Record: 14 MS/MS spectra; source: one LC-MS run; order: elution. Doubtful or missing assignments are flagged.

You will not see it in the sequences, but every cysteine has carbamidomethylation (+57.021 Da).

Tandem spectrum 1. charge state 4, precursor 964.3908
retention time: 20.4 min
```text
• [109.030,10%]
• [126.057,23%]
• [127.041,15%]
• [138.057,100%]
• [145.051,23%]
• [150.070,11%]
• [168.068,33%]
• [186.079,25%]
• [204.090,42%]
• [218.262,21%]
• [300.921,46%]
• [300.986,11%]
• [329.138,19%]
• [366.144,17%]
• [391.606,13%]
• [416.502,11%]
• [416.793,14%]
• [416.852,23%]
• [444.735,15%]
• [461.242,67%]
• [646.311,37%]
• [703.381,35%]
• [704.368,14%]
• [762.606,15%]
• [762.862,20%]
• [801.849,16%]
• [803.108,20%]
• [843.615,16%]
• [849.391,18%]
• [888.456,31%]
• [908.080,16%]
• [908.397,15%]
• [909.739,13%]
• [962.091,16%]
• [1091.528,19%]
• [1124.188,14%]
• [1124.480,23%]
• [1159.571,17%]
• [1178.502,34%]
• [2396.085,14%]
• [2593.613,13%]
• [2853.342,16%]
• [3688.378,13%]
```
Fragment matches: nothing assigned
Candidate sequences: not identified

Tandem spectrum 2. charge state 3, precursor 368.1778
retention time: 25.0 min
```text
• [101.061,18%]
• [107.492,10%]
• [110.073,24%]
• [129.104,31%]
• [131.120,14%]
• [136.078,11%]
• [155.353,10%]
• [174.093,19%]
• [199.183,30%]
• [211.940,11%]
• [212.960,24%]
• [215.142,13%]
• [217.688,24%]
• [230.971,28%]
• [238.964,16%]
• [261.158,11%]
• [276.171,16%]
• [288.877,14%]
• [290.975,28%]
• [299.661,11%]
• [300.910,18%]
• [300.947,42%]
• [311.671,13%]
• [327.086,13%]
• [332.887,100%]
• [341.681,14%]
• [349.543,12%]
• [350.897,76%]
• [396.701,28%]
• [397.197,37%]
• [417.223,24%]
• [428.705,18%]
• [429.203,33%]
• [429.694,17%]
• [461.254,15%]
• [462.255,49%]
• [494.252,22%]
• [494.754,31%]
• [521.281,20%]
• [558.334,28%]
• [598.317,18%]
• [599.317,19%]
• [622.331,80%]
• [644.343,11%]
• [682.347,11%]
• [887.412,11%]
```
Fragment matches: nothing assigned
Candidate sequences: no peptide assigned

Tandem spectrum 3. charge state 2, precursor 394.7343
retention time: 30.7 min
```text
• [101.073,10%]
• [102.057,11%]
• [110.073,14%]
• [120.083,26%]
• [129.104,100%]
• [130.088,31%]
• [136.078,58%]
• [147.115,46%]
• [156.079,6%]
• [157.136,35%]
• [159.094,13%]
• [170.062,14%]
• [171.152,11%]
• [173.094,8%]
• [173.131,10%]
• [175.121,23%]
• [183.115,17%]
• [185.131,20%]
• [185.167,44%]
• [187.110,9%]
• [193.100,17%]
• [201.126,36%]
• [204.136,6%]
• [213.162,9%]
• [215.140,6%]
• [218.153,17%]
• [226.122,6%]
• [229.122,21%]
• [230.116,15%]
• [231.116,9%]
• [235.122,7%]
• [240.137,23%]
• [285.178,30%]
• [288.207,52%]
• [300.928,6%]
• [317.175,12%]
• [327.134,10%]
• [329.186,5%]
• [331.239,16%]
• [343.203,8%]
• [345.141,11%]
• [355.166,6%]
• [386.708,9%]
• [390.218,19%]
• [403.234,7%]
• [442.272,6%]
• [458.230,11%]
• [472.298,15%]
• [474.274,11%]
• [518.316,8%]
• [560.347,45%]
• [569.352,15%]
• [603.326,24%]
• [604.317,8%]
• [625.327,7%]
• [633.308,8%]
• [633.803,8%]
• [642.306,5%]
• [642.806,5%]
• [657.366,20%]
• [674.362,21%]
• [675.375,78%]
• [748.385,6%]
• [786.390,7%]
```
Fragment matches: 101.07 -> immonium Q, 129.10 -> y1-H2O+, 130.09 -> y1-NH3+, 147.12 -> y1+, 201.13 -> a2+, 218.15 -> y2+, 229.12 -> b2+, 331.24 -> y3+, 343.20 -> int(LTQ), 442.27 -> y4-NH3+, 458.23 -> b4+, 560.35 -> y5+, 625.33 -> b6-NH3+
Candidate sequences:
1. DLTQLAK: toss-up

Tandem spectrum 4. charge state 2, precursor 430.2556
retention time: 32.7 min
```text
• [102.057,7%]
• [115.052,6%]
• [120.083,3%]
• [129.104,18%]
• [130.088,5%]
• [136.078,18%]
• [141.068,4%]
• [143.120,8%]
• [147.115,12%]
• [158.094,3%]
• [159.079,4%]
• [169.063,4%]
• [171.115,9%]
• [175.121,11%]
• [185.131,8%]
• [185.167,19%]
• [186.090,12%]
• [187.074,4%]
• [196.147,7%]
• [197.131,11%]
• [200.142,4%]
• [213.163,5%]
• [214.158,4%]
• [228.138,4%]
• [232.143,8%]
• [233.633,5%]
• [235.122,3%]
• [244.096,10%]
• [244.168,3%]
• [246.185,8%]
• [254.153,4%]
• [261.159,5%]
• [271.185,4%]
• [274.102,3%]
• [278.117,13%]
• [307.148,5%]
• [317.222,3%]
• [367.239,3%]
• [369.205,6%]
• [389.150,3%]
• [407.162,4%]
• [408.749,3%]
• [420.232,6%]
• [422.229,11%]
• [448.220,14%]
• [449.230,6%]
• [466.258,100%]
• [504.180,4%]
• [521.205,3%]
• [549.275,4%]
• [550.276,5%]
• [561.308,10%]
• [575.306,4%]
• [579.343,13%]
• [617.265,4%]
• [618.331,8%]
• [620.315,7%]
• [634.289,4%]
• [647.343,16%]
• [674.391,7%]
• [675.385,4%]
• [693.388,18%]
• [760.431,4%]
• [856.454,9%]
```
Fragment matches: 129.10 -> y1-H2O+, 130.09 -> y1-NH3+, 147.12 -> y1+, 185.17 -> a2+, 213.16 -> b2+, 261.16 -> y2+, 647.34 -> y6+, 760.43 -> y7+
Candidate sequences:
1. VLSADLNK: likely
2. VLETGNVK: long shot

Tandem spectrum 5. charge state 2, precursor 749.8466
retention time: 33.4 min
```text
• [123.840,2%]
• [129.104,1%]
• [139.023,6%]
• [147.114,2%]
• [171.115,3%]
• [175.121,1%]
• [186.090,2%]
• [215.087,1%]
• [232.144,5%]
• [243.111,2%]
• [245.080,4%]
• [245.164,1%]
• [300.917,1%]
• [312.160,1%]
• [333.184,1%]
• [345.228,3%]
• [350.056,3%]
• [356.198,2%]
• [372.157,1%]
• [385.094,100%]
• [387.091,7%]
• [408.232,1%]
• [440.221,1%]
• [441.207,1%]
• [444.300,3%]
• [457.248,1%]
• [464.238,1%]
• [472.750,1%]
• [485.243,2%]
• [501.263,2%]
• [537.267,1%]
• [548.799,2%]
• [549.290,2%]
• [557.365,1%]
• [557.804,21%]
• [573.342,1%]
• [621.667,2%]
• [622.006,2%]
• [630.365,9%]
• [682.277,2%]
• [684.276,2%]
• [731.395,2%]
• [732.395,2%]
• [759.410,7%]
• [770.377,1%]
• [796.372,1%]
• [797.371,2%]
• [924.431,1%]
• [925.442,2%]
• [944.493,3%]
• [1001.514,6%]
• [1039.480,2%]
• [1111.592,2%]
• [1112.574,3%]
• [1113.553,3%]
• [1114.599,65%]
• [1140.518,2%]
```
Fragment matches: nothing assigned
Candidate sequences: no confident match

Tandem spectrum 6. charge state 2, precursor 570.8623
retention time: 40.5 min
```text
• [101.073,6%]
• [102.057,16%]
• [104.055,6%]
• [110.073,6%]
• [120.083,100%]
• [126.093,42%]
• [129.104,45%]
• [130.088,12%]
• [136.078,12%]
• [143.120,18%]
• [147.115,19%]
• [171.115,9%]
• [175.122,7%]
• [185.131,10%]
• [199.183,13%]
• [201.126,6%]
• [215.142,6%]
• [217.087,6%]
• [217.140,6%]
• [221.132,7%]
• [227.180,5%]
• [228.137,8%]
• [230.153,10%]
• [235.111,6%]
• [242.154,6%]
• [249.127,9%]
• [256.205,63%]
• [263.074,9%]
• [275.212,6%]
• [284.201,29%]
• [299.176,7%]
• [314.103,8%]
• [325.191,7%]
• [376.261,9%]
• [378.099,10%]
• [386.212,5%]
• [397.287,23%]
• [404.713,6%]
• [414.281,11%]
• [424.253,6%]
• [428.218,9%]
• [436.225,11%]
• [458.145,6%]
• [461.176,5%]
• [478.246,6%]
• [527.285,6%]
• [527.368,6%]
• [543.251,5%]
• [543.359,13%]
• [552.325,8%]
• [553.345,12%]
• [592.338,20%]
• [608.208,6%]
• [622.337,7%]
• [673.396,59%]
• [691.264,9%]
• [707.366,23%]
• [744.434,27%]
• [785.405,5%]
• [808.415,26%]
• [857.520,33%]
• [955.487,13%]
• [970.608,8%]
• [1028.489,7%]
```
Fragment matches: 102.06 -> immonium E, 143.12 -> a2+, 171.12 -> b2+, 175.12 -> y1+, 256.21 -> a3+, 284.20 -> b3+, 397.29 -> b4+, 744.43 -> y6+, 857.52 -> y7+, 970.61 -> y8+
Candidate sequences:
1. GLLLVIDELR: long shot
2. GLLLVLDELR: long shot
Apparently also in the isolation window: M[Oxidation]DDFTEFTDSETKK, 3+, precursor 570.59. Ions: 147.12 -> y1+, 263.07 -> b2+, 275.21 -> y2+, 376.26 -> y3+, 378.10 -> b3+, 592.34 -> y5+, 707.37 -> y6+, 808.42 -> y7+, 955.49 -> y8+

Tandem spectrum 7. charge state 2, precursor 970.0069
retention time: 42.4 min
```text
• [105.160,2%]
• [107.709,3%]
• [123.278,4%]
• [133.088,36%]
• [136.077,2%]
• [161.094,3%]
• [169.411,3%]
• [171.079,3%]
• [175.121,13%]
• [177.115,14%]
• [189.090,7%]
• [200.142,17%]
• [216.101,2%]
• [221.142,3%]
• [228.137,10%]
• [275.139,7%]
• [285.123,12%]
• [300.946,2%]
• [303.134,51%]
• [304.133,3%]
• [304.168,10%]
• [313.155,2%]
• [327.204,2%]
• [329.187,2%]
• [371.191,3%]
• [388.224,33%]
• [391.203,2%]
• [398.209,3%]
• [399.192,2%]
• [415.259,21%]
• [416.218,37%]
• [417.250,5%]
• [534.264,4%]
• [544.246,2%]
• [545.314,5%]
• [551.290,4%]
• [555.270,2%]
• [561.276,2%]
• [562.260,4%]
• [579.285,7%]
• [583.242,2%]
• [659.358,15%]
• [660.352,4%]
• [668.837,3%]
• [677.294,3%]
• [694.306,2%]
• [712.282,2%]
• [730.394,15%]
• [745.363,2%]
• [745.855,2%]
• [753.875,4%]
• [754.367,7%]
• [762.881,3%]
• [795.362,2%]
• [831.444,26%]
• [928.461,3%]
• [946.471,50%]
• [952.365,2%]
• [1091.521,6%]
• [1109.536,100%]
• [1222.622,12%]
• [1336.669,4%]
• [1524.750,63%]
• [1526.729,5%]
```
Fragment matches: nothing assigned
Candidate sequences: not identified

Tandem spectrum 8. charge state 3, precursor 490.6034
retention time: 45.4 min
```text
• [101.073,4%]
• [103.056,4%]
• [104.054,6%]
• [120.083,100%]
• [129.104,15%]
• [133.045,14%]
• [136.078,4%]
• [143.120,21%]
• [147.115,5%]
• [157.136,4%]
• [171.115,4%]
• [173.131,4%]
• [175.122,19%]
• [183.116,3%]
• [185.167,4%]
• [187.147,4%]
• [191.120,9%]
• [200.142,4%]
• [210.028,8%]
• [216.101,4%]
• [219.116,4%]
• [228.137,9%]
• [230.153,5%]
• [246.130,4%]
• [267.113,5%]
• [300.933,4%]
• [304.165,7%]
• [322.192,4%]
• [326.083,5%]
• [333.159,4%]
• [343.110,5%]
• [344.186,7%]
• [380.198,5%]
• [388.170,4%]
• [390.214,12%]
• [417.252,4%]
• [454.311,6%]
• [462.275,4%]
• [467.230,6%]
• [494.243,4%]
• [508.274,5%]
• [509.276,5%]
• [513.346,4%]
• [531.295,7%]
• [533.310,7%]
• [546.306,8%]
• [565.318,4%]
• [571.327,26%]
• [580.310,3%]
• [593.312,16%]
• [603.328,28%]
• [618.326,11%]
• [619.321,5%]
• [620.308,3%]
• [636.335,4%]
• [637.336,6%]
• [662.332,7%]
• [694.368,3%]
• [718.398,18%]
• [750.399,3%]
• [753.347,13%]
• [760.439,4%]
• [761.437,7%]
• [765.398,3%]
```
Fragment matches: 101.07 -> immonium Q, 120.08 -> immonium F, 175.12 -> y1+, 304.17 -> y2+, 417.25 -> y3+, 531.30 -> y4+, 618.33 -> y5+, 765.40 -> y6+
Candidate sequences:
1. KIQTFSFSNIER: very likely
Modifications: none | Molecular formula: C66H104N18O20 | Taxon: Carnobacterium maltaromaticum
Apparently also in the isolation window: RVVTDFFGGVSQR, 3+, precursor 489.94. Ions: 390.21 -> y3+, 546.31 -> y5+, 571.33 -> b5+, 603.33 -> y6+, 718.40 -> b6+, 750.40 -> y7+

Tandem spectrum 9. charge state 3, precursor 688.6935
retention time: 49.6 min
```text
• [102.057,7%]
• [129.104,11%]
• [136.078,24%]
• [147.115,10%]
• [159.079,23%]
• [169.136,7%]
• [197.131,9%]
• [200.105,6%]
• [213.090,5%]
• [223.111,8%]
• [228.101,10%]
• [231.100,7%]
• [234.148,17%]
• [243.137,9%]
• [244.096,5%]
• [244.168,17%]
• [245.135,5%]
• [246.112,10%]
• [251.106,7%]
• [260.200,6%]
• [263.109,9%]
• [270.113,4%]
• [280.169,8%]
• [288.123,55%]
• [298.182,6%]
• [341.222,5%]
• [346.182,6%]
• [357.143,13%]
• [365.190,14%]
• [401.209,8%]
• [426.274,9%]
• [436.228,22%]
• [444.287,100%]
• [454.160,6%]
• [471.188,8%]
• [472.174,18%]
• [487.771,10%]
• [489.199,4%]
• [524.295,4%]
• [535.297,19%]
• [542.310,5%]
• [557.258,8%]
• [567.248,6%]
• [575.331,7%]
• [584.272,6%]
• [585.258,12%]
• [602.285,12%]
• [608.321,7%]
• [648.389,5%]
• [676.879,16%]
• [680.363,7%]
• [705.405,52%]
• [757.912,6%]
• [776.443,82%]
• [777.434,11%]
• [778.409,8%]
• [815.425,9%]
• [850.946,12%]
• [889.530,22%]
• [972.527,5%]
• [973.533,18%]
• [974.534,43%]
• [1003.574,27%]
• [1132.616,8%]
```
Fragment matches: nothing assigned
Candidate sequences: unassigned

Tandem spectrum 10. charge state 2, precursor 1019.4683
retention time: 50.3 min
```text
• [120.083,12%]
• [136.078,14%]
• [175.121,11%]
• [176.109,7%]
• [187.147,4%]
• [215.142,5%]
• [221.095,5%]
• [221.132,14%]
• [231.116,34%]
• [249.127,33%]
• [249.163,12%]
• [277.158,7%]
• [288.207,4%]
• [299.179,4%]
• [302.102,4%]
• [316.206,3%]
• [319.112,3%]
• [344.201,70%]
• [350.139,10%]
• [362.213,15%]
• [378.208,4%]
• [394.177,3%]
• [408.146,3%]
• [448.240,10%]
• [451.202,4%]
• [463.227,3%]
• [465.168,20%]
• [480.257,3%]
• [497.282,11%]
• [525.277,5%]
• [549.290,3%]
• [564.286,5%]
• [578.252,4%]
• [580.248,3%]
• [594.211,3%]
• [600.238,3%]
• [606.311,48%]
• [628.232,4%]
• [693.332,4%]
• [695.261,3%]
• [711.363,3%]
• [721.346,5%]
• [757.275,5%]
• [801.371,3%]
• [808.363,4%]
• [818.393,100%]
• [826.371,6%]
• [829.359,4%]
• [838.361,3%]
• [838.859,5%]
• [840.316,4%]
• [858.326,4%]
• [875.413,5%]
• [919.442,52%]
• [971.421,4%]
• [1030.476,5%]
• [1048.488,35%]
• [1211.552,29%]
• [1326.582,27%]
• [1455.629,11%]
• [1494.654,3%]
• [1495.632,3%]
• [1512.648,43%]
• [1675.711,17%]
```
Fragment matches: nothing assigned
Candidate sequences: unknown

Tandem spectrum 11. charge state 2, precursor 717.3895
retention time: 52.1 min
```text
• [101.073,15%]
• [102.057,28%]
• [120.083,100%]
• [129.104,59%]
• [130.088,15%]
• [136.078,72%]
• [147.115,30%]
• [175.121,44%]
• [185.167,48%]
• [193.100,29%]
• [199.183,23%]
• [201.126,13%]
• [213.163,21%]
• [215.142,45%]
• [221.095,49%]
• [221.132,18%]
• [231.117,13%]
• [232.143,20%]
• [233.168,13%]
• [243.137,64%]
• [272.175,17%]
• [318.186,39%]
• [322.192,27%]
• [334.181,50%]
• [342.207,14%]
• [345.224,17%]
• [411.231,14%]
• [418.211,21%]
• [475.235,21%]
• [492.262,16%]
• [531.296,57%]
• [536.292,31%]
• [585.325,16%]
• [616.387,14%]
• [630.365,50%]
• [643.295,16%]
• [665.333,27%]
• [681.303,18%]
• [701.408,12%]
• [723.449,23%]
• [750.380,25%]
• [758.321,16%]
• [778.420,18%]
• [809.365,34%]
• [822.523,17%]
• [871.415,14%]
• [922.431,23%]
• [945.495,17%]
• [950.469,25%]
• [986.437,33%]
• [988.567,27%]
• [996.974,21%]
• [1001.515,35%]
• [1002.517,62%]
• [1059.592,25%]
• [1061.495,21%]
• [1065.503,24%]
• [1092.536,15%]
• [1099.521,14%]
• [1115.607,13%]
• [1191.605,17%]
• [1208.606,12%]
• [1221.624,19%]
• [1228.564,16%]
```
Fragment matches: nothing assigned
Candidate sequences: no confident match

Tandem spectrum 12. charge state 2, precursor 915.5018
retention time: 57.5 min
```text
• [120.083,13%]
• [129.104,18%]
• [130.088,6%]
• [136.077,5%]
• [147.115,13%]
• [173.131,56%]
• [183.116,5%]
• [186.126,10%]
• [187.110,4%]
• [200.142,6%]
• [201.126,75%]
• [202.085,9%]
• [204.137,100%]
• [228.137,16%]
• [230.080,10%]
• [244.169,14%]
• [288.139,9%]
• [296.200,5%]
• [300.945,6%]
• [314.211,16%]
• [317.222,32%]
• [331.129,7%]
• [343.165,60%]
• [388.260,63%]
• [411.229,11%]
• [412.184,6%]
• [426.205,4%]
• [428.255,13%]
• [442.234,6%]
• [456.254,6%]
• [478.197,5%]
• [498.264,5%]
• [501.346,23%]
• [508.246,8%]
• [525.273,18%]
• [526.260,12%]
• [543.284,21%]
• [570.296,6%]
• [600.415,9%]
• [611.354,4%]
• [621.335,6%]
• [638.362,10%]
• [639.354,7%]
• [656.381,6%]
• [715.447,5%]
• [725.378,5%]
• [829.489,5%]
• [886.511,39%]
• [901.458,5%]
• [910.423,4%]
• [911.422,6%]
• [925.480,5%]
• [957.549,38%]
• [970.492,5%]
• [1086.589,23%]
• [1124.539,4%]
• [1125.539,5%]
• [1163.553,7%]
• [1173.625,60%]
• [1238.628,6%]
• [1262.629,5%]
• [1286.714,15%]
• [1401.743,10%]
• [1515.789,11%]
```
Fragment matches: nothing assigned
Candidate sequences: unassigned

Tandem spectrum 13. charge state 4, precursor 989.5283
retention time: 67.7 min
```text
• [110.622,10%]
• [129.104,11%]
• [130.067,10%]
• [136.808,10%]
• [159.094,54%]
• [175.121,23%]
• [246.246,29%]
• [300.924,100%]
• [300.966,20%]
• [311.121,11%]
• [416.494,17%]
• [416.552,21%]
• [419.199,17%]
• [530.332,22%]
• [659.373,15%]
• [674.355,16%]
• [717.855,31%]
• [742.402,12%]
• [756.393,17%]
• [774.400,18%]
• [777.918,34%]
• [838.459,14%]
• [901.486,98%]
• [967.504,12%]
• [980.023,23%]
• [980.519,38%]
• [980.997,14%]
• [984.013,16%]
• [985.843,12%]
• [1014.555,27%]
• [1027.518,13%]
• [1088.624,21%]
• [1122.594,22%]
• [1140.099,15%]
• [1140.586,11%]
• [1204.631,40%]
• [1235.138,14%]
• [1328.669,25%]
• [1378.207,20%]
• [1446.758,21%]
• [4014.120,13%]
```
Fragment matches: 159.09 -> immonium W, 175.12 -> y1+, 530.33 -> y4+, 659.37 -> y5+, 717.86 -> b13++, 774.40 -> b14++, 901.49 -> y8+, 984.01 -> y18++, 1014.56 -> y9+, 1027.52 -> y19++, 1204.63 -> y22++, 1328.67 -> b25++, 1378.21 -> b26++
Candidate sequences:
1. GMLEQTKPTTFAELLQISGLSHGTDVWLGNAEELIR: very likely
Modifications: none | Molecular formula: C175H280N46O56S | Taxon: Carnobacterium maltaromaticum

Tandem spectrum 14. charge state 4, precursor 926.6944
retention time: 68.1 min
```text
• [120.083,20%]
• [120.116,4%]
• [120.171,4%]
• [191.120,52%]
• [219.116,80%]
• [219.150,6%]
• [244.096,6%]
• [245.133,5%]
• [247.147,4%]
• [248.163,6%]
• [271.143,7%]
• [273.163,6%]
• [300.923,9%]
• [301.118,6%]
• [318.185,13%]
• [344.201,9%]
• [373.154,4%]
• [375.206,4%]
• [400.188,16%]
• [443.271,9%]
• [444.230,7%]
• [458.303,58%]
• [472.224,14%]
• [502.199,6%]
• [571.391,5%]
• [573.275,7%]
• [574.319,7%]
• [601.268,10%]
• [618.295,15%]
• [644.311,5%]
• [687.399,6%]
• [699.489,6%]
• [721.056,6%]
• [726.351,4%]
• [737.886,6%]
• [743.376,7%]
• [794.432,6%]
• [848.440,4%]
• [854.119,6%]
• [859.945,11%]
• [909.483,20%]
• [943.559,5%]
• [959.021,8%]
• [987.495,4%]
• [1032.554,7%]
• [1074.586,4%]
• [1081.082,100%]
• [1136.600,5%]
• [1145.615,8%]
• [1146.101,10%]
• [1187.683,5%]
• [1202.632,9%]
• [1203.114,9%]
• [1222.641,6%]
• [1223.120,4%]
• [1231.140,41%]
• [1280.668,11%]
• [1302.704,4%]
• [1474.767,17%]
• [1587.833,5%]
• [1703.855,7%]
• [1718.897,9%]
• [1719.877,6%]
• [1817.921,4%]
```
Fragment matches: nothing assigned
Candidate sequences: unidentified

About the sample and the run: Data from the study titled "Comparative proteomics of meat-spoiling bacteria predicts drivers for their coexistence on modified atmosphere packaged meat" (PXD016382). The sample: material: bacterial cells; medium: meat simulation medium; time: exponential growth phase. The peptides come from proteins digested with trypsin. The instrument was Q Exactive HF-X, and the fragmentation method was HCD.